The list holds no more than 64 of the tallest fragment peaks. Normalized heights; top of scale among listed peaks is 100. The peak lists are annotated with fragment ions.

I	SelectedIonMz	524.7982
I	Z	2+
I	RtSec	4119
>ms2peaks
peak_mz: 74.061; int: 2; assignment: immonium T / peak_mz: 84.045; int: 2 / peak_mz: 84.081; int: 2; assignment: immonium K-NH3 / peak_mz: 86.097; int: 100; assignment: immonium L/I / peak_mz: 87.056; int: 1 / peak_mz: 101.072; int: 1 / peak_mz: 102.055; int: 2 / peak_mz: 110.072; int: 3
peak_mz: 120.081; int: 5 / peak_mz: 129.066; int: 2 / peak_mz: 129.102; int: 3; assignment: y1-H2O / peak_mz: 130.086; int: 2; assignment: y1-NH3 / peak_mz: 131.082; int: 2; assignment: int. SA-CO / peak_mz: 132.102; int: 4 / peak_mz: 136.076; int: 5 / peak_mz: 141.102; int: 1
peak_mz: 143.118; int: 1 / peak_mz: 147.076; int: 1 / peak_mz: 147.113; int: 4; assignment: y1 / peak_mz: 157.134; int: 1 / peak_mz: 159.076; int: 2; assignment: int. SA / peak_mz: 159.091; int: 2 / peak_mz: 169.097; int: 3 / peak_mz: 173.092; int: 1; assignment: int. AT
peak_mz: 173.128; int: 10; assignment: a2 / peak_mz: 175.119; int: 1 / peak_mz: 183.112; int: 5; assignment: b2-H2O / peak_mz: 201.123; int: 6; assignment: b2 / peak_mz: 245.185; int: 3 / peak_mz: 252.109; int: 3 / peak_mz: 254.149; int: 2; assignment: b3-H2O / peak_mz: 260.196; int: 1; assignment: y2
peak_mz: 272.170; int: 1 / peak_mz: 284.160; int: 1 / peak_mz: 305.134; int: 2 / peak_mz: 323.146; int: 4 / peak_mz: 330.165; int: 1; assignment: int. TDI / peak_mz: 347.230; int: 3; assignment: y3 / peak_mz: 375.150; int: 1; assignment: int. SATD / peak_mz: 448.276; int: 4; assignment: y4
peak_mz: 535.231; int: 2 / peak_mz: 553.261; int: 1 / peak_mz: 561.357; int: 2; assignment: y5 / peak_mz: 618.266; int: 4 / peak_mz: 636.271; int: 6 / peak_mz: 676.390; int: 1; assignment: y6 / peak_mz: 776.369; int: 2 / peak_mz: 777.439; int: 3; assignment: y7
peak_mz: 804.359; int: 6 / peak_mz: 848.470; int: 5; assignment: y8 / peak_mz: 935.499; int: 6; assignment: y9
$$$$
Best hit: ISATDITSIK (0.99)
Modifications: none; Elemental formula: C45H81N11O17; Bond coverage: 9 of 9; Species: Danio rerio; Precursor neutral mass: 1047.582 Da; Residues the ladder does not order: none

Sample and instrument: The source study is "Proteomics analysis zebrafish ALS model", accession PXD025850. Species sampled: Danio rerio. Recorded for this sample: material: whole larvae; time: 6 days post fertilization. The peptides result from digestion with trypsin. Acquisition was done on Q Exactive.